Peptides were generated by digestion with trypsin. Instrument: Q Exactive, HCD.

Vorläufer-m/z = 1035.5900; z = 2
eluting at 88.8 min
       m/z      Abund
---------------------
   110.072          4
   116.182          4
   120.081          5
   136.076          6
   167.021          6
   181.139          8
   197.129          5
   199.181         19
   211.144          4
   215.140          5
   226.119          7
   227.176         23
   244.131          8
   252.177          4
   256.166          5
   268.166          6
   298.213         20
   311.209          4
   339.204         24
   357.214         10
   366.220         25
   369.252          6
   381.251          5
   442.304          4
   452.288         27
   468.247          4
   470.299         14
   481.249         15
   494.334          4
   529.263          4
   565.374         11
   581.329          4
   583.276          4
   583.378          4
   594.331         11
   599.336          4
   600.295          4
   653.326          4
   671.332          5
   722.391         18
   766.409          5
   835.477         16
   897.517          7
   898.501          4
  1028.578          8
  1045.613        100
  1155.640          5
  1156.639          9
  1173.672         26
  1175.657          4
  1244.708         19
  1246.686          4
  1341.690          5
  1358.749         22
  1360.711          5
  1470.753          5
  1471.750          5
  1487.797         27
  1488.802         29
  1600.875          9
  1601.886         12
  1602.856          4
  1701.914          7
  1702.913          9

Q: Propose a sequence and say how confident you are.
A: IIAATIENAQPILQIDNAR[Label:13C(6)] (prob. 99%)

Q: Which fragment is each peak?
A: 181.139 is y(1), 197.129 is int(TI-H2O), 199.181 is a(2), 211.144 is int(PI), 215.140 is int(TI), 226.119 is int(QP), 227.176 is b(2), 244.131 is int(AAT), 252.177 is y(2), 256.166 is int(IAA), 298.213 is b(3), 339.204 is int(QPI), 357.214 is int(IAAT), 366.220 is y(3), 369.252 is b(4), 442.304 is a(5), 452.288 is b(5)-H2O, 470.299 is b(5), 481.249 is y(4), 565.374 is b(6)-H2O, 583.378 is b(6), 594.331 is y(5), 722.391 is y(6), 835.477 is y(7), 1028.578 is y(9)-NH3, 1045.613 is y(9), 1156.639 is y(10)-NH3, 1173.672 is y(10), 1244.708 is y(11), 1358.749 is y(12), 1487.797 is y(13), 1488.802 is y(13) 13C, 1600.875 is y(14), 1601.886 is y(14) 13C, 1701.914 is y(15), 1702.913 is y(15) 13C

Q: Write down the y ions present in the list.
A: y1, y2, y3, y4, y5, y6, y7, y9, y10, y11, y12, y13, y14 and y15.